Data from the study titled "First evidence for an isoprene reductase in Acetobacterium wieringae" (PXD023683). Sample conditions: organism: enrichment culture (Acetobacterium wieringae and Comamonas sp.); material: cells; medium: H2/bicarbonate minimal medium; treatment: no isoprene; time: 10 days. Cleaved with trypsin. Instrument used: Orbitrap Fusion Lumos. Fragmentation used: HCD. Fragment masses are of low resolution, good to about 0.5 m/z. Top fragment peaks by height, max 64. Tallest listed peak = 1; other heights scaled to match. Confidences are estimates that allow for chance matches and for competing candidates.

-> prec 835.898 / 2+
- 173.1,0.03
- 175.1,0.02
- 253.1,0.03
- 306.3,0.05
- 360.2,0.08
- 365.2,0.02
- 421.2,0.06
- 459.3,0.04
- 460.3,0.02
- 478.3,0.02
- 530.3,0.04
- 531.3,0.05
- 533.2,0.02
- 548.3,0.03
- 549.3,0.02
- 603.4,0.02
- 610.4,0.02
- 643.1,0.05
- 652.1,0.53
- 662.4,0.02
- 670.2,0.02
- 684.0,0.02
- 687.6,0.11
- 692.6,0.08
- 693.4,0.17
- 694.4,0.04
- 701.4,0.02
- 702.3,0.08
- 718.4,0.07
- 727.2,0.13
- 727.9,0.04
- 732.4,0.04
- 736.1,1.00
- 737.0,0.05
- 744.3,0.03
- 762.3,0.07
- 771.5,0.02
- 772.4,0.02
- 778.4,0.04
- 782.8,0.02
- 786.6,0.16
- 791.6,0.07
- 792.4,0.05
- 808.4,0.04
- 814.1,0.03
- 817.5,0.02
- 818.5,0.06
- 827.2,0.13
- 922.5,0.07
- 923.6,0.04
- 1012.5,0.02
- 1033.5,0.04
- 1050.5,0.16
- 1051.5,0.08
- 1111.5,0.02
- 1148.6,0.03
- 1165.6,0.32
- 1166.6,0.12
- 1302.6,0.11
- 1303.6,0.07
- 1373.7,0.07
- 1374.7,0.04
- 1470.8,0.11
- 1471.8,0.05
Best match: VTPAHDQNDYAVGQR
Assignment confidence: very strong
Mods: none | Explained intensity: 76% | Cleavages seen: 13 of 14 | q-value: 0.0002 | Measured neutral mass: 1669.781 Da
Fragment annotation:
m/z 173.1: a2
m/z 175.1: y1
m/z 360.2: y3
m/z 459.3: y4
m/z 478.3: a5
m/z 530.3: y5
m/z 603.4: b6-H2O
m/z 652.1: y11++
m/z 687.6: y12++
m/z 693.4: y6
m/z 694.4: y6 13C
m/z 727.2: y13-H2O++
m/z 732.4: b7-NH3
m/z 736.1: y13++
m/z 786.6: y14++
m/z 808.4: y7
m/z 827.2: precursor-H2O++
m/z 922.5: y8
m/z 923.6: y8 13C
m/z 1033.5: y9-NH3
m/z 1050.5: y9
m/z 1051.5: y9 13C
m/z 1148.6: y10-NH3
m/z 1165.6: y10
m/z 1166.6: y10 13C
m/z 1302.6: y11
m/z 1303.6: y11 13C
m/z 1373.7: y12
m/z 1374.7: y12 13C
m/z 1470.8: y13
m/z 1471.8: y13 13C